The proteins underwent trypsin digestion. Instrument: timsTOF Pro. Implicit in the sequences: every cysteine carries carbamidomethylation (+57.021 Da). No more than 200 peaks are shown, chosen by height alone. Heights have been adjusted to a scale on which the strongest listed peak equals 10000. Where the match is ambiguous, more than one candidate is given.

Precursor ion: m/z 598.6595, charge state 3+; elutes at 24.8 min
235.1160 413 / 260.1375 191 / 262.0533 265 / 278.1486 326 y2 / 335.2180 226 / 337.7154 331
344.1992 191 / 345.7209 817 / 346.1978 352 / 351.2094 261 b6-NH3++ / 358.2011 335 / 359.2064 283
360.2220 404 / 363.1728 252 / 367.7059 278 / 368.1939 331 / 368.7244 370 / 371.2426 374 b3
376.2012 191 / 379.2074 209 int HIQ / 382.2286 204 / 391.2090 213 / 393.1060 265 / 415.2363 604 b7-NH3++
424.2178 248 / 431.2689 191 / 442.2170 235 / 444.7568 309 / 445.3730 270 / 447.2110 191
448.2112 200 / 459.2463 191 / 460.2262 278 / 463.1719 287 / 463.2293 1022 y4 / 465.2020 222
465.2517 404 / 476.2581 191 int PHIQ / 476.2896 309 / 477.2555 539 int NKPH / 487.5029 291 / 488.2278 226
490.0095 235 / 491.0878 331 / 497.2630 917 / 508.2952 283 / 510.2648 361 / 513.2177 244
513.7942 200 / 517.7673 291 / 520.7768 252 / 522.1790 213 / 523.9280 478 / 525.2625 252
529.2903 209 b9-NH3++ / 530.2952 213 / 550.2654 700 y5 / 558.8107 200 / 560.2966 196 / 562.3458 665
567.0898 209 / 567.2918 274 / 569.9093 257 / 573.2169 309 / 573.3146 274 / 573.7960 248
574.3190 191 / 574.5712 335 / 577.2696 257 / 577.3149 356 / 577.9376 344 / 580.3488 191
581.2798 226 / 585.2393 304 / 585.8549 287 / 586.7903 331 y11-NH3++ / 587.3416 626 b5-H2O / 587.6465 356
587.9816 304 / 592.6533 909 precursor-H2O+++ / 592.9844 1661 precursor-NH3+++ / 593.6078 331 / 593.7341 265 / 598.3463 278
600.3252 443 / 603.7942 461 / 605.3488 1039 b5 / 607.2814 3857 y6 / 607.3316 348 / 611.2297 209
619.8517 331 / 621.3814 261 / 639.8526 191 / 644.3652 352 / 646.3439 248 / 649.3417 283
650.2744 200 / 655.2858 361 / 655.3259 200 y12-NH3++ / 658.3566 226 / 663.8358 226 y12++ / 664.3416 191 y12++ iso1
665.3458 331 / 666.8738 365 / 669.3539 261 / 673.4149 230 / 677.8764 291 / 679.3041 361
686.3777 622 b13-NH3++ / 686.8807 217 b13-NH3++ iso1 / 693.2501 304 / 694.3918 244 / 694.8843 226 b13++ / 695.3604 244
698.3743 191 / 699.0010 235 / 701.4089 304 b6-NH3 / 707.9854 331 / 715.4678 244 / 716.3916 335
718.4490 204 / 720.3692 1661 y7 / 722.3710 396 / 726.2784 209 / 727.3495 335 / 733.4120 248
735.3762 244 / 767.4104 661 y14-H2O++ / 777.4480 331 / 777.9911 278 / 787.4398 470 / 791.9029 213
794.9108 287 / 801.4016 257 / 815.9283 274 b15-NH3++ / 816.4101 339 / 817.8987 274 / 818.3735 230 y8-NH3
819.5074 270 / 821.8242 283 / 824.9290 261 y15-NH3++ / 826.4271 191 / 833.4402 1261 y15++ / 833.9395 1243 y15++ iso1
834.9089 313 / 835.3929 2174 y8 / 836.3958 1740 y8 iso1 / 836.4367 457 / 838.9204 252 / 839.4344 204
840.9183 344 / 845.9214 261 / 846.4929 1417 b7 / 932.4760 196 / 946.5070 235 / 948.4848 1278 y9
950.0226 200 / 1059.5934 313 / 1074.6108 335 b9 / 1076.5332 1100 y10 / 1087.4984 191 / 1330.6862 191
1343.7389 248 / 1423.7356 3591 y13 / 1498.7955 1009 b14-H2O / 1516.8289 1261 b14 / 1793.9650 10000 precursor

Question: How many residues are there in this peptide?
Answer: Peptide length = 16 residues.

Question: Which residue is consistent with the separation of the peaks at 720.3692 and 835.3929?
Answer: Observed difference: 115.0237. Matching residue: aspartate (D). Residue mass: 115.0269.

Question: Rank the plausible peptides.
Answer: KNKPHIQLDIGSGQMK - 99%

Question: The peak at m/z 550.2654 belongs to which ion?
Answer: m/z 550.2654, ion y5, the last 5 residues (SGQMK), charge 1+.

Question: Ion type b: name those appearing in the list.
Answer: b3, b5, b7, b9, b13 and b14.

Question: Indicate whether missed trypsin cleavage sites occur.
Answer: Count: 1. Location: after K1.